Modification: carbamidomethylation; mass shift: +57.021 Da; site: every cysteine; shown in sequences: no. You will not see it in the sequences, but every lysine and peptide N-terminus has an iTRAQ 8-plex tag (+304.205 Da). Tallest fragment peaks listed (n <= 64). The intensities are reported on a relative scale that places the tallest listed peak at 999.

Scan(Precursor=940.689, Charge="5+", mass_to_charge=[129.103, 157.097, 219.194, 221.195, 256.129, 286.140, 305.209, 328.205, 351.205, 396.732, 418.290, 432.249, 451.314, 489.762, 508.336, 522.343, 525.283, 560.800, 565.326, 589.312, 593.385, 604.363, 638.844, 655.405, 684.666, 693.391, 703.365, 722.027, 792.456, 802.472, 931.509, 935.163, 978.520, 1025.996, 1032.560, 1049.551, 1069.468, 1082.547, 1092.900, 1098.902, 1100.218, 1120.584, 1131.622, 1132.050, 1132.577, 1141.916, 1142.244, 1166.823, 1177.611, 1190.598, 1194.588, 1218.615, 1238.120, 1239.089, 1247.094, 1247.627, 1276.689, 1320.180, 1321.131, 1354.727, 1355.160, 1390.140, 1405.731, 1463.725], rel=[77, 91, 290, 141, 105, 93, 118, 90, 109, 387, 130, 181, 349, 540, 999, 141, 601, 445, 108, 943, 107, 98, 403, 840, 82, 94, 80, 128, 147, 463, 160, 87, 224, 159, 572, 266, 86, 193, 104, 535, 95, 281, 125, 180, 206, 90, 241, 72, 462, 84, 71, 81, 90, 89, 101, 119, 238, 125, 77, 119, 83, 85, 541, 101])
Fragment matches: 451.314 [y1 +K], 508.336 [y2 +G], 655.405 [y3 +F], 328.205 [y3++], 802.472 [y4 +F], 931.509 [y5 +E], 1032.560 [y6 +T], 1131.622 [y7 +V], 1354.727 [y19++], 1463.725 [y21++ +AM[Oxidation]], 1098.902 [y25+++], 1141.916 [y26+++ +E], 418.290 [b1 +L], 565.326 [b2 +M[Oxidation]], 693.391 [b3 +Q], 792.456 [b4 +V], 978.520 [b6 +AD], 1049.551 [b7 +A], 1120.584 [b8 +A], 1177.611 [b9 +G], 1276.689 [b10 +V], 1405.731 [b11 +E], 129.103 [GV-CO internal], 157.097 [GV internal], 256.129 [PAS internal], 286.140 [VAD internal], 305.209 [tag ion], 1142.244 [y26+++ isotope]
Candidate: LM[Oxidation]QVADAAGVEPASIAM[Oxidation]ADSEDTKIEGNLVTEFFGK (confidence 0.99)
Mods: oxidation on M2 and oxidation on M17 | Molecular formula: C184[13C]21H332N49[15N]3O68S2 | Calculated monoisotopic mass: 4698.4177 Da | Explained intensity: 53% | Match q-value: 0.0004 | Source protein: tyrosine--tRNA ligase (PHATRDRAFT_45368, B7FXF6) | Protein positions: 597-632 | Organism: Phaeodactylum tricornutum

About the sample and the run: This sample is of Phaeodactylum tricornutum origin. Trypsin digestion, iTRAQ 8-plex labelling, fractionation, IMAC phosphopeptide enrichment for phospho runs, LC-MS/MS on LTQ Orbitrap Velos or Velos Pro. The sample: material: cells. The peptides come from proteins digested with trypsin. These spectra were measured on LTQ Orbitrap Velos.